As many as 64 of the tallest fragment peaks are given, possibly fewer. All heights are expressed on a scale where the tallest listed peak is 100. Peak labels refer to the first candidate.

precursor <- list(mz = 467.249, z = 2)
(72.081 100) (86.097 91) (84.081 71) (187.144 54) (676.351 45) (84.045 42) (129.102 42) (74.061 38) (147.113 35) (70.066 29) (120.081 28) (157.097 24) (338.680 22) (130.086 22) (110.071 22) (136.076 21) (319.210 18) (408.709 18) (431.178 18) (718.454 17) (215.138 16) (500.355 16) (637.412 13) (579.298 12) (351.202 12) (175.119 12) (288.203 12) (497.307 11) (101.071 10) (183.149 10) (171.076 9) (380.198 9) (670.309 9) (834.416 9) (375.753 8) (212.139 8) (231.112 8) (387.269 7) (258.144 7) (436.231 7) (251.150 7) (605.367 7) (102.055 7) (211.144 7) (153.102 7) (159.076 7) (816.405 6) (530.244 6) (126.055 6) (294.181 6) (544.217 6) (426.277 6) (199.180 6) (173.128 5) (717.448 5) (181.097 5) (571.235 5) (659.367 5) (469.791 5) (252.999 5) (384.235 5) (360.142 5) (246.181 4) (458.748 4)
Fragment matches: 147.113: y1, 246.181: y2, 579.298: y5, 676.351: y6, 338.680: y6^2, 834.416: y8, 157.097: b2, 258.144: b3, 130.086: y1-NH3, 380.198: y7-H2O^2, 816.405: y8-H2O, 408.709: y8-H2O^2, 670.309: b7-H2O, 129.102: a2, 159.076: int GT, 183.149: int PI-CO, 211.144: int PI, 360.142: int PIC[Methylthio], 431.178: int PIC[Methylthio]A, 530.244: int PIC[Methylthio]AV, 70.066: immonium P, 72.081: immonium V, 74.061: immonium T, 84.081: immonium K-NH3, 86.097: immonium L/I
Candidate sequences: {"VGTPIC[Methylthio]AVK": "almost certain, 99%"}
Formula: C40H72N10O11S2
Calculated monoisotopic mass: 932.4823 Da
Intensity explained: 59%
Bonds covered: 6 of 8
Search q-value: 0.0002
Species: Saccharomyces cerevisiae
Stretches of unproven order: I5-A7

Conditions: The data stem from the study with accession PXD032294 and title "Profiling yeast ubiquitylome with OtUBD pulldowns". The sample was taken from Saccharomyces cerevisiae. Recorded for this sample: material: whole cell lysate, affinity pulldown eluate; medium: YPD; time: mid-exponential phase. Proteins were subjected to digestion with trypsin. The peptides were measured on Q Exactive.